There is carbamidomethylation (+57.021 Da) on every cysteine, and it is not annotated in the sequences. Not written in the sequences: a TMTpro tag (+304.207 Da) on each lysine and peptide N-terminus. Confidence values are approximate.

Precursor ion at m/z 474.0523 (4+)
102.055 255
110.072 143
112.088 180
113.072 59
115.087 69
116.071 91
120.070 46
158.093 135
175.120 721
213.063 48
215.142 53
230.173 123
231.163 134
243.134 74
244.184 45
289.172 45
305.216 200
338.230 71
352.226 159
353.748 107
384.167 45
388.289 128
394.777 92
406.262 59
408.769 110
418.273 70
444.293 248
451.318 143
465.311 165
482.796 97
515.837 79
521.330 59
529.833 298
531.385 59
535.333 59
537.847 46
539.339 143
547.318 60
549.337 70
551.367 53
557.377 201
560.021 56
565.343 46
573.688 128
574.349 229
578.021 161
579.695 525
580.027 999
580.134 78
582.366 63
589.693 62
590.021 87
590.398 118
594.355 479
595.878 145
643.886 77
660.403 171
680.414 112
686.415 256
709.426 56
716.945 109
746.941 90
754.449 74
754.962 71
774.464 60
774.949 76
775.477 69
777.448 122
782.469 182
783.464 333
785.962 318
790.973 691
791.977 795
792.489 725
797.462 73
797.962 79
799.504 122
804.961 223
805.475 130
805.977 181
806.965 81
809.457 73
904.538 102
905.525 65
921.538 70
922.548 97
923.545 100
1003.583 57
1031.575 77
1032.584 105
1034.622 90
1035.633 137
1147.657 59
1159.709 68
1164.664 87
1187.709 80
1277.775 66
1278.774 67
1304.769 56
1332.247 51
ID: RIELLEEVKR
Match probability: 99%
Next best: none
Modifications: only the fixed ones | Elemental formula: C72[13C]14H151N19[15N]4O23 | Calculated monoisotopic mass: 1892.1704 Da | Backbone bonds with an ion: 9 of 9 | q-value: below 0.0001
Assignments: 102.055 imm E | 112.088 imm R-NH3 | 158.093 y1-NH3 | 175.120 y1 | 231.163 b1++ | 305.216 whole tag | 352.226 b3++ | 353.748 y3++ | 408.769 b4++ | 418.273 y4++ | 465.311 b5++ | 482.796 y5++ | 529.833 b6++ | 539.339 y6++ | 557.377 b2-NH3 | 573.688 b9+++ | 590.398 y2-NH3 | 594.355 b7++ | 595.878 y7++ | 643.886 b8++ | 660.403 y8++ | 686.415 b3-NH3 | 716.945 y9++ | 799.504 b4-NH3 | 1159.709 a7 | 1187.709 b7

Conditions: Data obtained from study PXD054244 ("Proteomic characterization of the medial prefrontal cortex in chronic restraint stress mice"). The sample under study is from Mus musculus. Experimental condition: material: medial prefrontal cortex. Proteolysis: trypsin. Mass spectrometer: Orbitrap Fusion Lumos.